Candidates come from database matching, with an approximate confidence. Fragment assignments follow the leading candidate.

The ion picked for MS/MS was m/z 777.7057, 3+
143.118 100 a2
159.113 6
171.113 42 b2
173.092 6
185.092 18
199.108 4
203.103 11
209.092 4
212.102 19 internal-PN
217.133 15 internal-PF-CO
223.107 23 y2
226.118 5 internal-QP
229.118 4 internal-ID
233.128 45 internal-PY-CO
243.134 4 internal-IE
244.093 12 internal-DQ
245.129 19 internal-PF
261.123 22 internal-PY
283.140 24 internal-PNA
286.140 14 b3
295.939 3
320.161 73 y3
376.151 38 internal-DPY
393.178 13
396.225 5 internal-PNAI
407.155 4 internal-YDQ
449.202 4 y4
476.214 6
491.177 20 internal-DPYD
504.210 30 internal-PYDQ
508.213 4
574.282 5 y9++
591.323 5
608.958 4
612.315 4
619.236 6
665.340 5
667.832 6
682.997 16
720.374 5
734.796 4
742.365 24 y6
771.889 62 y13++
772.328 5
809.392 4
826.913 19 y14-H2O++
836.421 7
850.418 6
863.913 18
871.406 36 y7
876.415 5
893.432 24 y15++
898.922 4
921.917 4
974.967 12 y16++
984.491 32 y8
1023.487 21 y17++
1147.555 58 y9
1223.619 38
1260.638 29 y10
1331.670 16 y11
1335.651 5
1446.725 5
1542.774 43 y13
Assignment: GIDPYDQPNAIYIERHEPFG [0.99]
Mods: none
Formula: C106H151N27O33
Calculated mass: 2330.0968 Da
Explained intensity: 79%
Bond coverage: 14 of 19
Organism: Mus musculus
Residues the ladder does not order: G1-I2, D6-Q7, P8-N9, R15-H16, F19-G20

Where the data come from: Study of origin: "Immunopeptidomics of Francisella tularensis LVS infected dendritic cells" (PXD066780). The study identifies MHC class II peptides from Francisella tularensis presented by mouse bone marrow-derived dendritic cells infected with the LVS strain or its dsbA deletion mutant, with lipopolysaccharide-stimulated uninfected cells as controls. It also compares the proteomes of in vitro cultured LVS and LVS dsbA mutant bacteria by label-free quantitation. MHC-II (I-Ab) complexes were immunoprecipitated with Y-3P antibody, acid-eluted and cleaned by SCX and C18 solid-phase extraction. Bacterial pellets were lysed in SDC and digested with Lys-C/trypsin. Nano-LC C18 reversed phase with positive-mode HCD DDA on a Q Exactive. No digest: the peptides were measured without adding a protease. Instrument of acquisition: Q Exactive.